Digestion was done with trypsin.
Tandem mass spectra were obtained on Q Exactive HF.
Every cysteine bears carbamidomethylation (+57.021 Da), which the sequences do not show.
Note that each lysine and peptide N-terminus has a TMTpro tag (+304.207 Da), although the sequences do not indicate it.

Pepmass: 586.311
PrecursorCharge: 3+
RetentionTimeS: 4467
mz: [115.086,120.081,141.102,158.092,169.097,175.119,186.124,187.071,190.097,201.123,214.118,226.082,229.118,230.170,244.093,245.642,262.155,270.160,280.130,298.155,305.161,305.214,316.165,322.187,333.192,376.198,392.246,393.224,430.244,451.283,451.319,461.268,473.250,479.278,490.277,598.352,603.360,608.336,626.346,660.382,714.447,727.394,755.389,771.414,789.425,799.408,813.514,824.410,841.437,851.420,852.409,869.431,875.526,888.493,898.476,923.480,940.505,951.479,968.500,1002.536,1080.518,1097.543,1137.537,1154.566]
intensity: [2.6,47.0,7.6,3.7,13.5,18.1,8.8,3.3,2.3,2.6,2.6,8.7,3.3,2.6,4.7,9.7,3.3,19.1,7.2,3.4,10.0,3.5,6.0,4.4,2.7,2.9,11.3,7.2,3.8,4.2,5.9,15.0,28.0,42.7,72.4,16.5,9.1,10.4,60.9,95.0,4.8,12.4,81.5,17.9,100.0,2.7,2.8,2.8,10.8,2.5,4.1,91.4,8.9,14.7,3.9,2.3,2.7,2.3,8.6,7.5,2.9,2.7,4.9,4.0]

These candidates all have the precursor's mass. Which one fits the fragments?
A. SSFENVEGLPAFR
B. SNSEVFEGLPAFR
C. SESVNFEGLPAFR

Answer: A
The matched b and y ions number 18 for A, 12 for B and 12 for C.

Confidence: 99%
Assignments:
120.081 → immonium F
141.102 → internal PA-CO
158.092 → y1-NH3
169.097 → internal PA
175.119 → y1
186.124 → internal NV-CO
187.071 → internal EG
201.123 → internal VE-CO
214.118 → internal NV
226.082 → internal EN-H2O
229.118 → internal VE
244.093 → internal EN
245.642 → y4 2+
305.161 → y2-NH3
305.214 → whole tag
316.165 → internal PAF
322.187 → y2
376.198 → y3-NH3
392.246 → b1
393.224 → y3
451.283 → a2
461.268 → b2-H2O
473.250 → y4-NH3
479.278 → b2
490.277 → y4
598.352 → a3
603.360 → y5
608.336 → b3-H2O
626.346 → b3
660.382 → y6
727.394 → a4
755.389 → b4
771.414 → y7-H2O
789.425 → y7
841.437 → a5
851.420 → b5-H2O
852.409 → b5-NH3
869.431 → b5
888.493 → y8
940.505 → a6
951.479 → b6-NH3
968.500 → b6
1002.536 → y9
1080.518 → b7-NH3
1097.543 → b7
1137.537 → b8-NH3
1154.566 → b8